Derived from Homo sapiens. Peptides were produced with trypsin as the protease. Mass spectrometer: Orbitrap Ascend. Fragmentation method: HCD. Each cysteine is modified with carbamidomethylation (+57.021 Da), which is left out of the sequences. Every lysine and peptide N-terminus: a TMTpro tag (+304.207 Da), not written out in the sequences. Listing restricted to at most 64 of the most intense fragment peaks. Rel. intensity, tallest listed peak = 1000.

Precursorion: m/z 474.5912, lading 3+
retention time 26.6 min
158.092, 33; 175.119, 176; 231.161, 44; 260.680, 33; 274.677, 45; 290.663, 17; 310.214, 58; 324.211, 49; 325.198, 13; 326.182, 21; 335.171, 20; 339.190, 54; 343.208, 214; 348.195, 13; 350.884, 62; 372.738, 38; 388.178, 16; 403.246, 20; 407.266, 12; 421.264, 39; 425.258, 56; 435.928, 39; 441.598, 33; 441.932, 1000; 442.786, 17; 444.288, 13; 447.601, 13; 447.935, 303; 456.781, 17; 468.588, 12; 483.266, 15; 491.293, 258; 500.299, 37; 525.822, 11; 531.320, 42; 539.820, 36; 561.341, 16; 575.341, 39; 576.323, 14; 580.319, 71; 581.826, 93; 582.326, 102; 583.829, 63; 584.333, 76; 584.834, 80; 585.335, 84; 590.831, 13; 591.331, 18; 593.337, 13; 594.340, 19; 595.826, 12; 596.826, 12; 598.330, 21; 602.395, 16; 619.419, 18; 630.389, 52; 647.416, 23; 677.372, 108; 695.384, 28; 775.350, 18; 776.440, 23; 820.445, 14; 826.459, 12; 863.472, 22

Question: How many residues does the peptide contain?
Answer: 10 residues in total.

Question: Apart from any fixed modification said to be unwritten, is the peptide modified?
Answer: Yes. Modification(s): phosphorylation on S7.

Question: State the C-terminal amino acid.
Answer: It is arginine (R).

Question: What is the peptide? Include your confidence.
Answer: {"RSVPPAS(ph)PAR": "99%"}

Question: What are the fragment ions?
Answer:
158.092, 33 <y1-NH3>; 175.119, 176 <y1>; 231.161, 44 <b1^2+>; 260.680, 33 <unassigned>; 274.677, 45 <b2^2+>; 290.663, 17 <y6-H3PO4^2+>; 310.214, 58 <unassigned>; 324.211, 49 <b3^2+>; 325.198, 13 <y3-H2O>; 326.182, 21 <y3-NH3>; 335.171, 20 <unassigned>; 339.190, 54 <y7-H3PO4^2+>; 343.208, 214 <y3>; 348.195, 13 <unassigned>; 350.884, 62 <unassigned>; 372.738, 38 <b4^2+>; 388.178, 16 <y7^2+>; 403.246, 20 <unassigned>; 407.266, 12 <unassigned>; 421.264, 39 <b5^2+>; 425.258, 56 <unassigned>; 435.928, 39 <unassigned>; 441.598, 33 <unassigned>; 441.932, 1000 <parent-H3PO4^3+>; 442.786, 17 <unassigned>; 444.288, 13 <unassigned>; 447.601, 13 <unassigned>; 447.935, 303 <unassigned>; 456.781, 17 <b6^2+>; 468.588, 12 <parent-H2O^3+>; 483.266, 15 <y5-H3PO4>; 491.293, 258 <b7-H3PO4^2+>; 500.299, 37 <unassigned>; 525.822, 11 <unassigned>; 531.320, 42 <b2-NH3>; 539.820, 36 <b8-H3PO4^2+>; 561.341, 16 <unassigned>; 575.341, 39 <b9-H3PO4^2+>; 576.323, 14 <unassigned>; 580.319, 71 <y6-H3PO4>; 581.826, 93 <unassigned>; 582.326, 102 <unassigned>; 583.829, 63 <unassigned>; 584.333, 76 <unassigned>; 584.834, 80 <unassigned>; 585.335, 84 <unassigned>; 590.831, 13 <unassigned>; 591.331, 18 <unassigned>; 593.337, 13 <unassigned>; 594.340, 19 <unassigned>; 595.826, 12 <unassigned>; 596.826, 12 <unassigned>; 598.330, 21 <unassigned>; 602.395, 16 <unassigned>; 619.419, 18 <a3>; 630.389, 52 <b3-NH3>; 647.416, 23 <b3>; 677.372, 108 <y7-H3PO4>; 695.384, 28 <unassigned>; 775.350, 18 <y7>; 776.440, 23 <y8-H3PO4>; 820.445, 14 <unassigned>; 826.459, 12 <unassigned>; 863.472, 22 <y9-H3PO4>

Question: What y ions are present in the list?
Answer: y1, y3 and y7.